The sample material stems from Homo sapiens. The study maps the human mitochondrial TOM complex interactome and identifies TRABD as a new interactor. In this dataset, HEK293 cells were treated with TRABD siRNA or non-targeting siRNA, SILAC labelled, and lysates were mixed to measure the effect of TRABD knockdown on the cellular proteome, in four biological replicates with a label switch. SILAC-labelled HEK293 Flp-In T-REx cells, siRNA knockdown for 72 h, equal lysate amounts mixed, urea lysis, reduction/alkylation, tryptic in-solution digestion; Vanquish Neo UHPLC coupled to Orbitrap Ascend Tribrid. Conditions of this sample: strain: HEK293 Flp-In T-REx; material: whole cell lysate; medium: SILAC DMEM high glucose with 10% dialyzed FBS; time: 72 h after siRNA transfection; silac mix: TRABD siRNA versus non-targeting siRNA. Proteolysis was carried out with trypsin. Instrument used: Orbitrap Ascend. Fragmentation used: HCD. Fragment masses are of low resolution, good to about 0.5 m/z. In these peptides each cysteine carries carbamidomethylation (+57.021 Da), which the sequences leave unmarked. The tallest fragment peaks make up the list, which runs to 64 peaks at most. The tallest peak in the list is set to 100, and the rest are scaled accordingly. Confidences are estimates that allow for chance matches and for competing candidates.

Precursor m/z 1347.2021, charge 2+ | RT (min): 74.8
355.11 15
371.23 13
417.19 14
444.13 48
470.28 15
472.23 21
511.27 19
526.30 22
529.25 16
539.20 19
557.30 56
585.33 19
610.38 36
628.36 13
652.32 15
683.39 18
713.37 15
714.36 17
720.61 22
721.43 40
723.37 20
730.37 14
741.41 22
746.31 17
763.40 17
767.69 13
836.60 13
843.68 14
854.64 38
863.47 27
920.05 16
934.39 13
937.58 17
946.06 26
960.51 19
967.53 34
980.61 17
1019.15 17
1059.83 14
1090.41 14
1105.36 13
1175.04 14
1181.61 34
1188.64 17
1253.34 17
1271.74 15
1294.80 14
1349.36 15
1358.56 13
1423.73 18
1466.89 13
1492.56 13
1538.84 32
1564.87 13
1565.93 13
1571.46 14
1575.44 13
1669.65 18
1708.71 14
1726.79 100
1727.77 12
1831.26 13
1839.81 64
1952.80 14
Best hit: SLQDIIAILGMDELSEEDK[+8.0142]LTVSR[+10.0083] (99%)
Elemental formula: C102[13C]12H195N23[15N]6O42S; Precursor mass error: -2.4 ppm; Explained intensity: 50%; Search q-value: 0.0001; From protein: ATP synthase F(1) complex subunit beta, mitochondrial (ATP5F1B, P06576); Residues: 433-456; Species: Homo sapiens; Precursor neutral mass: 2692.390 Da
Fragment matches: y3 = 371.23 | b4 = 444.13 | y4 = 472.23 | a5 = 529.25 | b5-18 = 539.20 | b5 = 557.30 | y5 = 585.33 | b6-18 = 652.32 | a7 = 713.37 | y6 = 721.43 | b7-18 = 723.37 | b7 = 741.41 | y7 or b8-18 = 836.60 | b8 = 854.64 | b9 = 967.53 | y10 = 1181.61 | y11 or y23-18(2+) = 1294.80 | y12 = 1423.73 | y13 = 1538.84 | y14 = 1669.65 | y15 = 1726.79 | y15 M+1 = 1727.77 | y16 = 1839.81